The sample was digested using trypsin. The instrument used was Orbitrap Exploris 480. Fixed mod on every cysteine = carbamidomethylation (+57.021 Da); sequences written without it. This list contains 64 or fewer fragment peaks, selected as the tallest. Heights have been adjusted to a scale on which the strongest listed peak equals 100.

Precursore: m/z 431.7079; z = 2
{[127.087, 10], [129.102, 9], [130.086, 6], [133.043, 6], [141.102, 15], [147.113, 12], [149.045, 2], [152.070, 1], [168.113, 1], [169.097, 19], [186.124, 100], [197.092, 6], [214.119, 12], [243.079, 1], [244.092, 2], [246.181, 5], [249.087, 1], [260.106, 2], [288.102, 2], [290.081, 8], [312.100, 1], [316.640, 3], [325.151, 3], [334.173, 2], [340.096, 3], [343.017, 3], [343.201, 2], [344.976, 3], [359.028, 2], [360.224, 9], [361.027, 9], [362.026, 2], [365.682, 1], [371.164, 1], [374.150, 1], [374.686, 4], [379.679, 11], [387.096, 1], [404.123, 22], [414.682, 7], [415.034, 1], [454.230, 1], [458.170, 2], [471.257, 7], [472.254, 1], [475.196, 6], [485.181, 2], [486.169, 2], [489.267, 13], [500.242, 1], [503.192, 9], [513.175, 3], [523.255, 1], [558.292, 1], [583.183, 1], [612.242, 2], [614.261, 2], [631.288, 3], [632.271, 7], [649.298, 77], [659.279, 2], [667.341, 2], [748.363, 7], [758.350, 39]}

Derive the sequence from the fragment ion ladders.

The precursor at m/z 431.7079 with charge 2+ has a neutral mass of 861.401 Da.

y series (read from the C-terminus; start 19.018, water plus a proton):
y1 147.113: +128.095 = K
y2 246.181: +99.068 = V
y3 360.224: +114.043 = N
y4 489.267: +129.043 = E
y5 649.298: +160.031 = C(+57.02)
y6 748.363: +99.065 = V
Step from the final y ion to the whole peptide (MH+): 114.05 = N

Stepping through the b ions from the N-terminus, beginning from a proton (1.007):
b2 214.119: +213.112 = a gap (could be G + R, or N + V, in either order)
b3 374.150: +160.031 = C(+57.02)
b4 503.192: +129.042 = E
What remains between the final b ion and the whole peptide (MH+, less water)? 341.21 = an open gap

The spectrum matches NVCENVK, whose calculated mass is 861.401 Da.

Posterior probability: 99%
Peak identities: 129.102 -> y1-18; 130.086 -> y1-17; 133.043 -> immonium C(cam); 147.113 -> y1; 186.124 -> a2; 197.092 -> b2-17; 214.119 -> b2; 244.092 -> int. EN; 246.181 -> y2; 260.106 -> int. VC; 290.081 -> int. CE; 316.640 -> y5-17^2; 325.151 -> y5^2; 343.201 -> y3-17; 360.224 -> y3; 365.682 -> y6-18^2; 374.150 -> b3; 374.686 -> y6^2; 404.123 -> int. CEN; 471.257 -> y4-18; 475.196 -> a4; 485.181 -> b4-18; 486.169 -> b4-17; 489.267 -> y4; 503.192 -> b4; 631.288 -> y5-18; 632.271 -> y5-17; 649.298 -> y5; 748.363 -> y6